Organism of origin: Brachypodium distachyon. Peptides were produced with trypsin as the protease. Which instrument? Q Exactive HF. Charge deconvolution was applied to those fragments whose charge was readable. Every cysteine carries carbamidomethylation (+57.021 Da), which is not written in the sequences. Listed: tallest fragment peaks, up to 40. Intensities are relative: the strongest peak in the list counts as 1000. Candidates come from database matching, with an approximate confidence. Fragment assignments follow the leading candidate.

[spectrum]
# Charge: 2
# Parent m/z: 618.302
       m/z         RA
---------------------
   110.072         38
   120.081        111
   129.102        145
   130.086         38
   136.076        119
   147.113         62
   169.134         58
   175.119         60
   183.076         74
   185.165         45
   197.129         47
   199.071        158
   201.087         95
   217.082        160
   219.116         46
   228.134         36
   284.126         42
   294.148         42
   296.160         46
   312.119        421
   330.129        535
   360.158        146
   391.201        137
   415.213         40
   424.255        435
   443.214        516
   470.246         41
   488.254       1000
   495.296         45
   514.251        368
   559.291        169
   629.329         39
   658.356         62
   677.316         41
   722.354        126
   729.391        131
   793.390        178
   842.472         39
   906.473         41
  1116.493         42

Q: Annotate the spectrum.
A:
  147.113 y1
  294.148 y2
  391.201 y3
  488.254 y4
  559.291 y5
  722.354 y6
  793.390 y7
  906.473 y8
  201.087 b2
  330.129 b3
  443.214 b4
  514.251 b5
  677.316 b6
  129.102 y1-H2O
  130.086 y1-NH3
  424.255 y4-CH4SO
  470.246 y4-H2O
  658.356 y6-CH4SO
  729.391 y7-CH4SO
  842.472 y8-CH4SO
  183.076 b2-H2O
  312.119 b3-H2O
  199.071 int SE-H2O
  217.082 int SE
  136.076 immonium Y

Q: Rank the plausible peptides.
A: (ac)-ASELAYAPPM(ox)K - 99%